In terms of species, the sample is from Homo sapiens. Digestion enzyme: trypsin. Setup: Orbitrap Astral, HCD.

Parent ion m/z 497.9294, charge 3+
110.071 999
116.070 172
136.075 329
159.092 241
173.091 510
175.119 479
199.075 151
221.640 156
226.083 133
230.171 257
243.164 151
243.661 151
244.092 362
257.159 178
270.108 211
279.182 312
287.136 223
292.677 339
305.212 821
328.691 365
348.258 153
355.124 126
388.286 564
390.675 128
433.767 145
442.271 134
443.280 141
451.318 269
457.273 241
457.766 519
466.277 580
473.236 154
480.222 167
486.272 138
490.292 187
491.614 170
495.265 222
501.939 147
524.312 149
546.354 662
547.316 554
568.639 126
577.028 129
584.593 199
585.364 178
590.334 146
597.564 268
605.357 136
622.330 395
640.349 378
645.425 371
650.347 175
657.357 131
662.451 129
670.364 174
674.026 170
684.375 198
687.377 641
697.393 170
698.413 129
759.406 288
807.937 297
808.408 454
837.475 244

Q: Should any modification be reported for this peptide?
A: Yes. Present: a TMTpro tag on the N-terminus.

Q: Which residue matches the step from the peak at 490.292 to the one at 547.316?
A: Spacing 57.024 -> glycine (G), residue mass 57.021.

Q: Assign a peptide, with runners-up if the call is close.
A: [TMTpro]-GGAGHWNGLYR [confident]

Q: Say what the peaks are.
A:
110.071	imm H
305.212	cleaved tag
547.316	b4+
175.119	y1+
808.408	y6+
622.330	y5+
136.075	imm Y
159.092	imm W
684.375	b5+
490.292	b3+
473.236	y7++

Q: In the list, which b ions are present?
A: b3, b4 and b5.